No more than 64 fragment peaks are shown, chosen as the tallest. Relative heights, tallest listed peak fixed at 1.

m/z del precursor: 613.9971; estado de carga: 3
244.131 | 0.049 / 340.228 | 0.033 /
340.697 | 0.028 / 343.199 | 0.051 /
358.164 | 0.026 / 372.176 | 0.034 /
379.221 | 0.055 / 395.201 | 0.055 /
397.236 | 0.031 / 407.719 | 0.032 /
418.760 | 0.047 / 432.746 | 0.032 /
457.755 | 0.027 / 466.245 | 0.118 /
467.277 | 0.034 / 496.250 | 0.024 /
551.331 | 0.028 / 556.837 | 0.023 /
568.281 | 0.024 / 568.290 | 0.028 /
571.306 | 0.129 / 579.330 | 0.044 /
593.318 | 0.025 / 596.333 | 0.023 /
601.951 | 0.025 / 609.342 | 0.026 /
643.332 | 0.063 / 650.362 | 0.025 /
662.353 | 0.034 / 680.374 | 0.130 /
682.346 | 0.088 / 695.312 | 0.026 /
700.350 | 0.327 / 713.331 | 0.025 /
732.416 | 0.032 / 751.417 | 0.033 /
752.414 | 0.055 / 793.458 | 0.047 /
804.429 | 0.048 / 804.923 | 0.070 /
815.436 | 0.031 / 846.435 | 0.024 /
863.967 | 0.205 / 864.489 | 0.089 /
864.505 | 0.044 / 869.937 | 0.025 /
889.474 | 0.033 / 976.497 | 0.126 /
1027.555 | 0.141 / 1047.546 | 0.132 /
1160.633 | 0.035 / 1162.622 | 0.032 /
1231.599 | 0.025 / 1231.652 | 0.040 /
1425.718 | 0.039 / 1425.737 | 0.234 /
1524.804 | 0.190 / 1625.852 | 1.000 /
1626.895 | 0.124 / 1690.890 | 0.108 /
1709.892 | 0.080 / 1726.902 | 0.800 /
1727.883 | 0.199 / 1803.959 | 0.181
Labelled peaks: y2 (244.131), y3 (343.199), internal-IEE (372.176), internal-TVGH (395.201), b8^2 (397.236), b9^2 (432.746), y5 (571.306), b6 (609.342), b7-H2O (662.353), b7 (680.374), y6-H2O (682.346), y6 (700.350), b8 (793.458), y15-H2O^2 (804.429), y15-NH3^2 (804.923), y16^2 (863.967), b9 (864.489), y8 (976.497), b10 (1027.555), y9 (1047.546), y10 (1160.633), y11 (1231.652), y13 (1425.737), y14 (1524.804), y15 (1625.852), y16-NH3 (1709.892), y16 (1726.902)
Putative peptide: ITTVGHAIAYIEEVVN[-17.0265]K (prob. 0.75); another sequence or form (prob. 0.25)
Measured neutral mass: 1838.969 Da

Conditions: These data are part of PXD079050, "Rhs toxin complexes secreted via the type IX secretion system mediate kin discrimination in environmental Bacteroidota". organism=Chryseobacterium nematophagum. Sample details: material: culture supernatant (secreted proteins); genotype: wild type; time: overnight culture; extract: TCA precipitation. Proteolysis: trypsin. MS instrument: timsTOF HT.